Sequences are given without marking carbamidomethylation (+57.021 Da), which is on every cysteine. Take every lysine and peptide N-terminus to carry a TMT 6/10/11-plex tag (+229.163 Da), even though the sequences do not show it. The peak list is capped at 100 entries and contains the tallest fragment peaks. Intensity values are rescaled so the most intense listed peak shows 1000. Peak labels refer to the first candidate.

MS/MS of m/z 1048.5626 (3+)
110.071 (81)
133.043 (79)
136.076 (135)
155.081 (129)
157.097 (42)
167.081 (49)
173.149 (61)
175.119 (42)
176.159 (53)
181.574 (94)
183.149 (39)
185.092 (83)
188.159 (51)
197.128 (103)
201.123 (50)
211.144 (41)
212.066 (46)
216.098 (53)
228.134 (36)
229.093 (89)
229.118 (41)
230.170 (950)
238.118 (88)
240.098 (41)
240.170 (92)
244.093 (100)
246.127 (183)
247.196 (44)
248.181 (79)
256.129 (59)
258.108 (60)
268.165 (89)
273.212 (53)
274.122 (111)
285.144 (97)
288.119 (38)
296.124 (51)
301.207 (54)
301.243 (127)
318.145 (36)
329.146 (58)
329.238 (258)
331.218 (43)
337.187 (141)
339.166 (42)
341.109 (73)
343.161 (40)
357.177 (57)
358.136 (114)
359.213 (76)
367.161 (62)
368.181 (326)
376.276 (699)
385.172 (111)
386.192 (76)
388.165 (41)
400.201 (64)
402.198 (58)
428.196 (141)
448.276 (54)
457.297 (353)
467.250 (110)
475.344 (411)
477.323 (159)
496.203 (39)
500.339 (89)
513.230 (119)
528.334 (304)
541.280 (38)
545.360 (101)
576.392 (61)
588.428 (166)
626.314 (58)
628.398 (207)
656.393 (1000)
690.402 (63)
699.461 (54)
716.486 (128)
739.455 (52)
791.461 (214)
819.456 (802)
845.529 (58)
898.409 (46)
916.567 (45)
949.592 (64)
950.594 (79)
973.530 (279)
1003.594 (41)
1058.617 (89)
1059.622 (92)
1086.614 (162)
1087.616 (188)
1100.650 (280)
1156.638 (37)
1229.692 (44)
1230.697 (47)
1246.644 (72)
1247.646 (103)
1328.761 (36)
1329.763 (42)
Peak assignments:
y1 +K 376.28
y2 +V 475.34
y3 +I 588.43
y4 +Q 716.49
y5 +E 845.53
y6 +A 916.57
y7 +S 1003.59
y8 +P 1100.65
y9 +E 1229.69
y10 +V 1328.76
b1 +V 329.24
b2 +Q 457.30
b3 +A 528.33
b4 +Q 656.39
b5 +Y 819.46
b7 +PG 973.53
b8 +I 1086.61
b9 +C 1246.64
y4-NH3 699.46
a1 301.24
a3 500.34
a4 628.40
a5 791.46
a8 1058.62
internal PG 155.08
internal PS-CO 157.10
internal PS-H2O 167.08
internal PS 185.09
internal EV-CO 201.12
internal NE-CO 216.10
internal IN 228.13
internal NN 229.09
internal EV 229.12
internal PSA-H2O 238.12
internal EQ-H2O 240.10
internal NE 244.09
internal IC-CO 246.13
internal PSA 256.13
internal EQ 258.11
internal PGI 268.17
internal IC 274.12
internal SAE 288.12
internal YPG 318.15
internal AEQ 329.15
internal NEV 343.16
internal NNE 358.14
internal EPSA 385.17
internal CIN 388.17
internal PGIC 428.20
internal PSAEQ 513.23
internal PGICI 541.28
internal PSAEQI 626.31
imm. C(cam) 133.04
imm. Y 136.08
cleaved tag 230.17
a8 13C 1059.62
b8 13C 1087.62
y9 13C 1230.70
b9 13C 1247.65
y10 13C 1329.76
Peptide call: VQAQYPGICINNEVVEPSAEQIVK (99%)
Modifications: only the fixed ones | Chemical formula: C133[13C]8H229N33[15N]2O43S | Monoisotopic mass: 3142.6738 Da | Precursor error: -2.5 ppm | Matched intensity: 76% | Backbone bonds with an ion: 18 of 23 | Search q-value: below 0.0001 | From protein: Histamine N-methyltransferase (Hnmt, Q91VF2) | Position in protein: 74-97 | Taxon: Mus musculus | Measured neutral mass: 3142.666 Da

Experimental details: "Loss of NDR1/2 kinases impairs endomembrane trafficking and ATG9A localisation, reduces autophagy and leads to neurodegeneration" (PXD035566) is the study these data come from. The sample under study is from Mus musculus. Sample details: strain: C57BL/6J background; material: hippocampus; time: postnatal day 20; extract: total proteome (phospho-enrichment flow-through), high-pH reversed-phase fraction; tmt mix: 5 control and 5 Ndr1/2 double knockout hippocampi; fraction: high-pH fraction 4. Proteolytic enzyme: trypsin. Measured on Orbitrap Eclipse (HCD).